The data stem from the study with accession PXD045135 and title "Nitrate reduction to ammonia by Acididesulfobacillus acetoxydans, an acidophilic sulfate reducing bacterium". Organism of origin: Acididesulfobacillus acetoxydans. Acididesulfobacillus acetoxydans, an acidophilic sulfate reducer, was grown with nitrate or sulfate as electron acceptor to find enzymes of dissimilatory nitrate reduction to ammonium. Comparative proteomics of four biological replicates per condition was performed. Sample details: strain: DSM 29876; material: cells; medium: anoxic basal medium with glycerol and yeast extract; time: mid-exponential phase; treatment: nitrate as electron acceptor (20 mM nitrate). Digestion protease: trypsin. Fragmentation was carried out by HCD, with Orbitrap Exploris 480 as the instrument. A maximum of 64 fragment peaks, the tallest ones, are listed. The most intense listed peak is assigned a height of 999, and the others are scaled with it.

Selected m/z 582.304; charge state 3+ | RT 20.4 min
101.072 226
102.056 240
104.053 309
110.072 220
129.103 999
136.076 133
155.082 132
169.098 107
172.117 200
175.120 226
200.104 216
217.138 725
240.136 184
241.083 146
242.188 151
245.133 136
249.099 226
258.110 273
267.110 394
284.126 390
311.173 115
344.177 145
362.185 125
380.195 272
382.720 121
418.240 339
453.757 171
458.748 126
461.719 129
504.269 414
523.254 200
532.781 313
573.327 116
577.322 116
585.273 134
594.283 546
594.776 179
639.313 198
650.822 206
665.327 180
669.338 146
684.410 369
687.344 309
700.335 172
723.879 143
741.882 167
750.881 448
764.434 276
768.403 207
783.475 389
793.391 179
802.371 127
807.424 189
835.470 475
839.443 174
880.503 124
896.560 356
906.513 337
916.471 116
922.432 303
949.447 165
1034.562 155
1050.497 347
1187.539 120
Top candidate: MLTVIHTFDGPDKDR
ID confidence: fairly high, 90%
Mods: none
Monoisotopic mass: 1743.8614 Da
Intensity explained: 32%
From protein: Antibiotic biosynthesis monooxygenase (DEACI_1825, A0A8S0WFM0)
Residues: 1-15
Species: Acididesulfobacillus acetoxydans
Measured neutral mass: 1743.890 Da
Residues the ladder does not order: T3-V4, G10-D12, K13-D14
Ion assignments:
- 104.05: imm(M)
- 110.07: imm(H)
- 175.12: y1+
- 217.14: a2+
- 245.13: b2+
- 344.18: y6++
- 418.24: y3+
- 585.27: y10-H2O++
- 594.28: y10++
- 650.82: y11++
- 669.34: y6-H2O+
- 687.34: y6+
- 741.88: y13-H2O++
- 750.88: y13++
- 802.37: y7+
- 807.42: y14++
- 949.45: y8+
- 1050.50: y9+
- 1187.54: y10+
Looks chimeric with: EHLVAELVPR/2 at m/z 581.84, with b2+ 267.11, b3+ 380.20, y6+ 684.41, y7+ 783.48, y8+ 896.56